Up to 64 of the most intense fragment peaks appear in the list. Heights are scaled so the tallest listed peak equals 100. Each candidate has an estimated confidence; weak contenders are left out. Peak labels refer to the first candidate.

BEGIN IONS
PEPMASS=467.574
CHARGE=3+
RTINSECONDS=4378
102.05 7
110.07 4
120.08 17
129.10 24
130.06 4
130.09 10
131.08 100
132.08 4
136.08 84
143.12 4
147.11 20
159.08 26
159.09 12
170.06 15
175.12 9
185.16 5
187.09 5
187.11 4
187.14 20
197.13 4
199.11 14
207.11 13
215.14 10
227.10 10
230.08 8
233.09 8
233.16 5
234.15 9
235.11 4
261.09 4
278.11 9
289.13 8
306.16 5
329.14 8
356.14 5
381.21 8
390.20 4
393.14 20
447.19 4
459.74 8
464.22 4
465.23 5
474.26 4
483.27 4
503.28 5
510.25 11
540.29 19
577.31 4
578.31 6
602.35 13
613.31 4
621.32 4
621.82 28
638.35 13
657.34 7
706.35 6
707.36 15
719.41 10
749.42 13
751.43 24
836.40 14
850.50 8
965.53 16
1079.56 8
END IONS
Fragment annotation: 147.11 -> y1 +K; 234.15 -> y2 +S; 381.21 -> y3 +F; 510.25 -> y4 +E; 638.35 -> y5 +K; 751.43 -> y6 +I; 850.50 -> y7 +V; 965.53 -> y8 +D; 483.27 -> y8^2+; 1079.56 -> y9 +N; 540.29 -> y9^2+; 621.82 -> y10^2+ +Y; 657.34 -> y11^2+ +A; 159.08 -> b2 +SA; 129.10 -> y1-18; 130.09 -> y1-17; 621.32 -> y5-17; 613.31 -> y10-17^2+; 131.08 -> a2; 207.11 -> int. AY-28; 230.08 -> int. ND; 235.11 -> int. AY; 278.11 -> int. YN; 329.14 -> int. NDV; 393.14 -> int. YND; 102.05 -> imm E; 120.08 -> imm F; 136.08 -> imm Y
Candidates, best first:
* SAYNDVIKEFSK (very strong, 99%)
Mods: none; Molecular formula: C63H97N15O21; Intensity explained: 65%; Residues whose order the peaks leave open: none
Probably mixed in: WFVLNEK, 2+, precursor 468.25. Ions: 390.20 -> y3; 503.28 -> y4; 602.35 -> y5; 749.42 -> y6

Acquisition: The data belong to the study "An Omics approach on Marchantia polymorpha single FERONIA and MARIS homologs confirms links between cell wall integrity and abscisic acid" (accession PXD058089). Organism of origin: Marchantia polymorpha. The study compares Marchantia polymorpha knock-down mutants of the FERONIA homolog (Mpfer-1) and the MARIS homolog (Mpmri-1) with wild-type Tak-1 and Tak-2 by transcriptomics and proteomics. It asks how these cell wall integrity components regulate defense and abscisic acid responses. Recorded for this sample: run type: fraction series; material: thallus with rhizoids; pooled conditions: Tak-1, Tak-2, Mpfer-1, Mpmri-1; extract: strong cation exchange fractionation; fraction: SCX fraction 8. Digestion enzyme: trypsin. Fragmentation by HCD; spectra measured on Q Exactive Plus.